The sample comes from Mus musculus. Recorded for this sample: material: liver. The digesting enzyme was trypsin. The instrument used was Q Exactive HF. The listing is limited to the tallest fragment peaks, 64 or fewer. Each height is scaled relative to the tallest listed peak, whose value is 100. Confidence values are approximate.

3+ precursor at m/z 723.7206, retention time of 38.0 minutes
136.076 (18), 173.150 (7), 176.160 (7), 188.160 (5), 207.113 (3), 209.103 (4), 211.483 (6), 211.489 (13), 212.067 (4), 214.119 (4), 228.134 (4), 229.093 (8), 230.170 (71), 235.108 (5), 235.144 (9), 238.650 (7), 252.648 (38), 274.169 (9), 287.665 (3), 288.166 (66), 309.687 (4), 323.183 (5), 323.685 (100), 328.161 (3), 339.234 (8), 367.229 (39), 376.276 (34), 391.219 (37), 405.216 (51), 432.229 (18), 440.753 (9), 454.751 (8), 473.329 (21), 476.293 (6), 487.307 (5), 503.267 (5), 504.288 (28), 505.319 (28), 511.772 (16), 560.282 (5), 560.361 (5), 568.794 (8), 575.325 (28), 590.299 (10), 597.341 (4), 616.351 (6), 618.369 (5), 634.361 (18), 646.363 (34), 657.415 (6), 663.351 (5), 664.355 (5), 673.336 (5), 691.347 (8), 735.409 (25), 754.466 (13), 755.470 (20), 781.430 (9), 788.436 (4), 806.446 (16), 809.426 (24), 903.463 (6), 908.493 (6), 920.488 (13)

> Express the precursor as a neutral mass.
Taking the proton mass 1.00728 off the m/z and then multiplying by 3 gives 2168.140 Da.

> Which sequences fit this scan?
[+229.1629]-HHAAYVNNLNATEEK[+229.1629]
Assignment confidence: 0.99

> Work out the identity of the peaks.
136.076	Y immonium
207.113	internal-AY-CO
209.103	internal-HA
214.119	internal-VN
228.134	internal-NL
229.093	internal-NN
230.170	intact tag
235.108	internal-AY
252.648	b2++
288.166	b3++
323.685	b4++
328.161	internal-VNN
339.234	a1
367.229	b1
376.276	y1
405.216	b5++
454.751	b6++
476.293	a2
487.307	y2-H2O
504.288	b2
505.319	y2
511.772	b7++
560.282	b8-NH3++
568.794	b8++
575.325	b3
616.351	y3-H2O
618.369	a4
634.361	y3
646.363	b4
735.409	y4
781.430	a5
788.436	y5-H2O
806.446	y5
809.426	b5
903.463	y6-NH3
908.493	b6
920.488	y6
Likely also present: [+229.1629]-SDASTPPSPK[+229.1629], 2+, precursor 722.91. Ions: b2 432.229, y2 473.329, b3 503.267, y3 560.361, b4 590.299, y4 657.415, b5 691.347, y5 754.466